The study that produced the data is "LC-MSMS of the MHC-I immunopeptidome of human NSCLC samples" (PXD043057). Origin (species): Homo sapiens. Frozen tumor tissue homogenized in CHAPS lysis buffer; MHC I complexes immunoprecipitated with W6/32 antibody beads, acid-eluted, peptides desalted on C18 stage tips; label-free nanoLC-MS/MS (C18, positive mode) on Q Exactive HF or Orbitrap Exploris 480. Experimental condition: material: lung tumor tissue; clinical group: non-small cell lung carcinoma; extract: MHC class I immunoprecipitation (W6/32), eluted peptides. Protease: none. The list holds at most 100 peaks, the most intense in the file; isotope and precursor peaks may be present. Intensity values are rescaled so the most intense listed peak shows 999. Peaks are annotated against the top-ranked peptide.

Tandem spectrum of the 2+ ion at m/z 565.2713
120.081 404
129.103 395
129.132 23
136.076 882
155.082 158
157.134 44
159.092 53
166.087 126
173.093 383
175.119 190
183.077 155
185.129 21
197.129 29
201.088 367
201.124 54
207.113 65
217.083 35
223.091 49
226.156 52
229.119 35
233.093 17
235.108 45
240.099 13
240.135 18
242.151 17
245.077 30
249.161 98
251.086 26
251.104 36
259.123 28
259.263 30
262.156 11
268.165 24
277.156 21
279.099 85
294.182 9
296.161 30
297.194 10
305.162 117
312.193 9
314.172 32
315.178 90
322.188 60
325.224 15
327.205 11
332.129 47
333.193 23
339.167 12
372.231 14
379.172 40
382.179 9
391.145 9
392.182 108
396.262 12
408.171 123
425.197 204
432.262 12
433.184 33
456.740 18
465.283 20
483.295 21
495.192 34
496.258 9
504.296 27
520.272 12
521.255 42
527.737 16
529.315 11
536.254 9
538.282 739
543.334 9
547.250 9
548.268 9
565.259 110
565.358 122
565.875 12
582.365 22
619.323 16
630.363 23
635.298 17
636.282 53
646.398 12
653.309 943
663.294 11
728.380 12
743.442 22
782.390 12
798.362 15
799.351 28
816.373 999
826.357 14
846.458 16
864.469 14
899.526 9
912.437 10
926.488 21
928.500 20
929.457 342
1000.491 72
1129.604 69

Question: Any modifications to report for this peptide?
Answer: None.

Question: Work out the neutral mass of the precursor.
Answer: Result 1128.528 Da; calc: (m/z − 1.00728) × 2.

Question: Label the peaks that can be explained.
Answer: 120.081 F immonium; 136.076 Y immonium; 157.134 AL-CO internal; 173.093 a(2); 175.119 y(1); 183.077 b(2)-H2O; 185.129 AL internal; 201.088 b(2); 201.124 DI-CO internal; 223.091 CF-CO internal; 229.119 DI internal; 249.161 LY-CO internal; 251.086 CF internal; 251.104 YD-CO internal; 277.156 LY internal; 279.099 YD internal; 296.161 b(3)-H2O; 305.162 y(2)-NH3; 314.172 b(3); 322.188 y(2); 332.129 DIC internal; 392.182 LYD internal; 408.171 y(3)-NH3; 425.197 y(3); 495.192 YDIC internal; 520.272 y(4)-H2O; 521.255 y(4)-NH3; 538.282 y(4); 635.298 y(5)-H2O; 636.282 y(5)-NH3; 653.309 y(5); 798.362 y(6)-H2O; 799.351 y(6)-NH3; 816.373 y(6); 912.437 y(7)-NH3; 929.457 y(7); 1000.491 y(8)

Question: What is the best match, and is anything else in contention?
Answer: EALYDICFR (99%)

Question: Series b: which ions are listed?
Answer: b2 and b3.

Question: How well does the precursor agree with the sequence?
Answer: Since the calculated m/z is 565.2710, the error works out to +0.6 ppm.